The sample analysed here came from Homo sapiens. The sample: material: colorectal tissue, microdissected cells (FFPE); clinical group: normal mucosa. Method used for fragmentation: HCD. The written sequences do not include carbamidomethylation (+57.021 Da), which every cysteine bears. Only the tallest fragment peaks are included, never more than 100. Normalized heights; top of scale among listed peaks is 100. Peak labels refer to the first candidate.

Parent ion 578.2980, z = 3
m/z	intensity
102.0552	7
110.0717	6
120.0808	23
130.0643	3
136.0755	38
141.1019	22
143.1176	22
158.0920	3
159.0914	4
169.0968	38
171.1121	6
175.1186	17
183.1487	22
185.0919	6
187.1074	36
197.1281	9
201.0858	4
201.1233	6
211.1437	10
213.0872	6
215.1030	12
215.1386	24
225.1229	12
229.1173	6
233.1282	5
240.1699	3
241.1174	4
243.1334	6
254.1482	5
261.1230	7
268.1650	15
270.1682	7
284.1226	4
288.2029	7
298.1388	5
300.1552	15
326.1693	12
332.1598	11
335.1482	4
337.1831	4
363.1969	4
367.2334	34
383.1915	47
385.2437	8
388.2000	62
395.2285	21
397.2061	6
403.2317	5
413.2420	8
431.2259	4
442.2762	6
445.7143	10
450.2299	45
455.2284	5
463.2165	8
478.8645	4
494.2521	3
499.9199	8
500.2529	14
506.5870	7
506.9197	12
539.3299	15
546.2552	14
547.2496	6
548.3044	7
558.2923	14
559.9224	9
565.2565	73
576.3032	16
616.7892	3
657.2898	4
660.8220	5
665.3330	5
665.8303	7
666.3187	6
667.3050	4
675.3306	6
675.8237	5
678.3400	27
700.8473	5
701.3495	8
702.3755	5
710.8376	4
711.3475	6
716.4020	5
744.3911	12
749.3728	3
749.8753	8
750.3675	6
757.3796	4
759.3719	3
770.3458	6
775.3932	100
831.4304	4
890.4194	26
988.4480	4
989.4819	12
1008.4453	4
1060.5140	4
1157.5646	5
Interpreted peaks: 102.0552 a1+, 136.0755 immonium Y, 141.1019 int PA-CO, 143.1176 int LG-CO, 158.0920 y1-NH3+, 169.0968 int PA, 171.1121 int LG, 175.1186 y1+, 183.1487 int PL-CO, 185.0919 int DP-CO, 187.1074 int VD-CO, 201.1233 int LD-CO, 211.1437 int PL, 213.0872 int DP, 215.1030 int VD, 215.1386 a2+, 225.1229 b2-H2O+, 229.1173 int LD, 233.1282 int YP-CO, 243.1334 b2+, 261.1230 int YP, 268.1650 int PAV, 300.1552 b3+, 326.1693 int DPL, 332.1598 int YPA, 363.1969 y3+, 383.1915 int PAVD, 385.2437 a4+, 388.2000 y7++, 395.2285 b4-H2O+, 413.2420 b4+, 431.2259 int GIYP, 445.7143 y8++, 450.2299 y4+, 547.2496 y5-H2O+, 548.3044 a5+, 558.2923 b5-H2O+, 565.2565 y5+, 576.3032 b5+, 660.8220 y12++, 678.3400 y6+, 744.3911 b7+, 757.3796 y7-H2O+, 775.3932 y7+, 890.4194 y8+, 989.4819 y9+
Match: ELGIYPAVDPLDSTSR (confidence 99%)
Calculated mass: 1731.8679 Da
Explained intensity: 71%
Bond coverage: 12 of 15
Species: Homo sapiens
Neutral mass: 1731.872 Da